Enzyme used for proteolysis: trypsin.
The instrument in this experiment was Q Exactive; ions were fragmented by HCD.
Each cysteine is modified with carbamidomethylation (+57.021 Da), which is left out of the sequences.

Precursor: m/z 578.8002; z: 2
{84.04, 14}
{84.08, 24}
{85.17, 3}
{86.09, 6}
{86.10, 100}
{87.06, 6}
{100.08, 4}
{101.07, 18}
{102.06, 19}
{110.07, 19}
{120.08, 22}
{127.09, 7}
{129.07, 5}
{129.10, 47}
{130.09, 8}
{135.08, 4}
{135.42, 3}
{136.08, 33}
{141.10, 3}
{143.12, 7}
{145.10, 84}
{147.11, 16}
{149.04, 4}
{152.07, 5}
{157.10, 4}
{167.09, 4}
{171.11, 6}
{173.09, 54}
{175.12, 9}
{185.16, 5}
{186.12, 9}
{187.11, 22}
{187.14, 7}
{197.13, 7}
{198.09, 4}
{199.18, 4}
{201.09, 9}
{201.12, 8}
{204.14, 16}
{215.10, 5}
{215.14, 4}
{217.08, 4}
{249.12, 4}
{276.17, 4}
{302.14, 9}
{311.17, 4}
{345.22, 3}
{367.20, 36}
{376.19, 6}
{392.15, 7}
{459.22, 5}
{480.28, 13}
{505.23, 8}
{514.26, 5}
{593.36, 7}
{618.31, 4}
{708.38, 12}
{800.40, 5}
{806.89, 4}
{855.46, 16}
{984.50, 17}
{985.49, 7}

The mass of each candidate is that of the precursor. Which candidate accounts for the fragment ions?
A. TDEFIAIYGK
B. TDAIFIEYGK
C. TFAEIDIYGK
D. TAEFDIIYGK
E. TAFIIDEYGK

Chosen: D (TAEFDIIYGK).

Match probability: 0.99
Marked peaks:
immonium E-H2O 84.04
immonium K-NH3 84.08
immonium L/I 86.10
immonium E 102.06
immonium F 120.08
y1-H2O 129.10
y1-NH3 130.09
immonium Y 136.08
a2 145.10
y1 147.11
b2 173.09
y2-H2O 186.12
y2-NH3 187.11
internal AE 201.09
y2 204.14
b3 302.14
y3 367.20
internal FDI 376.19
internal EFD 392.15
y4 480.28
internal EFDI 505.23
y5 593.36
y6 708.38
y7 855.46
y8 984.50